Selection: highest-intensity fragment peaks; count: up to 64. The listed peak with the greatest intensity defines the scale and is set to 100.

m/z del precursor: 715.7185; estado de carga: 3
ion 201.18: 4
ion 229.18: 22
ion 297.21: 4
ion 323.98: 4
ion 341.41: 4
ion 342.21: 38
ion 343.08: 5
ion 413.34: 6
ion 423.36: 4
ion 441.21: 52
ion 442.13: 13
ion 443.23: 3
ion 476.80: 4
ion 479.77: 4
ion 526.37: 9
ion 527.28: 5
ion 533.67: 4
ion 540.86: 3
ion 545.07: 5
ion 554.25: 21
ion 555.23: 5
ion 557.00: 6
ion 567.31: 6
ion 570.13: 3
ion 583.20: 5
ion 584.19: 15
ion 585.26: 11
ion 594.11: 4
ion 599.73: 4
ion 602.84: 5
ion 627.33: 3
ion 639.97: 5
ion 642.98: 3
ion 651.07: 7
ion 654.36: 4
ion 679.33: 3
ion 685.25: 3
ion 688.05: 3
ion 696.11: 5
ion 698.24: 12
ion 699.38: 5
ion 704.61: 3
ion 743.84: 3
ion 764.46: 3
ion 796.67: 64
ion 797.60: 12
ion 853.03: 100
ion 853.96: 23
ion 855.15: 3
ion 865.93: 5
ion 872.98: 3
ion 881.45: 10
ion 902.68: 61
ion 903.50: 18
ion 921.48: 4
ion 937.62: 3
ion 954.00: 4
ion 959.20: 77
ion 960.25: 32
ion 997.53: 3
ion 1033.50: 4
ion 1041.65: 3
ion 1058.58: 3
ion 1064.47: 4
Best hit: DILVLPLDLTDTSSHEAATK(+6.02) (confidence 0.90)
Modifications: a heavy SILAC label on K20 | Elemental formula: C87[13C]6H155N23O34 | Calculated monoisotopic mass: 2144.1308 Da | Error: +1.3 ppm | Share of listed intensity explained: 60% | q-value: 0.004 | From protein: Dehydrogenase/reductase SDR family member 7 (Dhrs7, Q9CXR1) | Species: Mus musculus | Neutral mass: 2144.134 Da | Order not fixed by the main ion series: D1-I2, P6-L7, D8-K20
Annotated peaks:
m/z 853.03: y16^2
m/z 959.20: y18^2
m/z 796.67: y15^2
m/z 902.68: y17^2
m/z 441.21: b4
m/z 342.21: b3
m/z 229.18: b2
m/z 554.25: b5
m/z 442.13: b4 M+1
m/z 526.37: a5 or y10^2
m/z 555.23: b5 M+1
m/z 764.46: b7

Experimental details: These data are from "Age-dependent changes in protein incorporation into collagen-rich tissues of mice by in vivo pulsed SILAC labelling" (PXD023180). The sample under study is from Mus musculus. The peptides result from digestion with trypsin. Note that fragmentation was by CID. The fragment scans are low resolution (about ±0.5 m/z).